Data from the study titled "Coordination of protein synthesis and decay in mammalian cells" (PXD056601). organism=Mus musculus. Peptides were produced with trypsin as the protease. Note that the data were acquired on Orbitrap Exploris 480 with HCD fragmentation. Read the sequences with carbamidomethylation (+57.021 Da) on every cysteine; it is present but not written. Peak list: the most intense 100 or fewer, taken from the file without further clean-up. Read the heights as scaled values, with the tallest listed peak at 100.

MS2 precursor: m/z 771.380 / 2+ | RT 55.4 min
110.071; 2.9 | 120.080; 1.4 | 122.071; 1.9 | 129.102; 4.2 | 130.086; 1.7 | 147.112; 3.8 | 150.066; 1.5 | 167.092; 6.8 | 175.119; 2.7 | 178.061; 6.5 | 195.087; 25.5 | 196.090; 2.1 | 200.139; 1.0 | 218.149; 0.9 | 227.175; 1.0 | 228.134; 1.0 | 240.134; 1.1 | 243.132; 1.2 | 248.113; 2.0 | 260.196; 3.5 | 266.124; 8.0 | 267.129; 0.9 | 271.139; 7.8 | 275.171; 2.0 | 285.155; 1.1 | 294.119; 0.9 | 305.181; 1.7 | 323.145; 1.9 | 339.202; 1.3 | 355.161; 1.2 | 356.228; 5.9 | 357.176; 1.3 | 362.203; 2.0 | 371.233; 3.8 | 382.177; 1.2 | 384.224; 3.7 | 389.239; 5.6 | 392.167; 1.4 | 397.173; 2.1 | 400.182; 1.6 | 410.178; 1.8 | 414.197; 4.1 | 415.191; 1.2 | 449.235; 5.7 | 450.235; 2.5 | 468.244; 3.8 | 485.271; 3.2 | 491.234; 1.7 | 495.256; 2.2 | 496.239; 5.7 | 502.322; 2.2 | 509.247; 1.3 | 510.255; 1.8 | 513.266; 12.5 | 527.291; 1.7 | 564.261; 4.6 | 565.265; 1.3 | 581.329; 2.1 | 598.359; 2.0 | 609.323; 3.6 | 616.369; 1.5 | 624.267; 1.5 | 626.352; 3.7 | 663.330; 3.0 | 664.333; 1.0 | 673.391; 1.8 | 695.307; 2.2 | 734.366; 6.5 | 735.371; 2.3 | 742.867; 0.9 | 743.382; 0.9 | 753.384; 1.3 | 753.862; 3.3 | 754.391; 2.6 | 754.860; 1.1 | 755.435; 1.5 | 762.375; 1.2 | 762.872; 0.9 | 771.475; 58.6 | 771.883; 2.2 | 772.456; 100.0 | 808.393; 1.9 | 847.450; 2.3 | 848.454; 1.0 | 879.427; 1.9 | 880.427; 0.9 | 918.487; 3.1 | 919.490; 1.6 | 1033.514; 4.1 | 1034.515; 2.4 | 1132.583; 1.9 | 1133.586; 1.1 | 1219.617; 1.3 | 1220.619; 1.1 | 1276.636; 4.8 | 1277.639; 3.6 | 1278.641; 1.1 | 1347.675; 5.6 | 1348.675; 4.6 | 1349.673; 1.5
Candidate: GHAGSVDAIAVDSSGAK
Confidence: near certain
Explained intensity: 35%
Bond coverage: 16 of 16
Protein match: Ribosome biogenesis protein WDR12 (Wdr12, Q9JJA4)
Residues: 187-203
Annotation: 147.112 (y1), 218.149 (y2), 275.171 (y3), 362.203 (y4), 449.235 (y5), 564.261 (y6), 663.330 (y7), 734.366 (y8), 847.450 (y9), 918.487 (y10), 1033.514 (y11), 1132.583 (y12), 1219.617 (y13), 1276.636 (y14), 1347.675 (y15), 742.867 (y16 2+), 195.087 (b2), 266.124 (b3), 323.145 (b4), 410.178 (b5), 509.247 (b6), 624.267 (b7), 695.307 (b8), 808.393 (b9), 879.427 (b10), 129.102 (y1-H2O), 130.086 (y1-NH3), 200.139 (y2-H2O), 248.113 (b3-H2O), 392.167 (b5-H2O), 491.234 (b6-H2O), 167.092 (a2), 762.375 (precursor-H2O 2+), 110.071 (H immonium), 196.090 (b2 13C), 267.129 (b3 13C), 450.235 (y5 13C), 565.265 (y6 13C), 664.333 (y7 13C), 735.371 (y8 13C), 762.872 (precursor-H2O 2+ 13C), 848.454 (y9 13C), 880.427 (b10 13C), 919.490 (y10 13C), 1034.515 (y11 13C), 1133.586 (y12 13C), 1220.619 (y13 13C), 1277.639 (y14 13C), 1278.641 (y14 13C2), 1348.675 (y15 13C), 1349.673 (y15 13C2)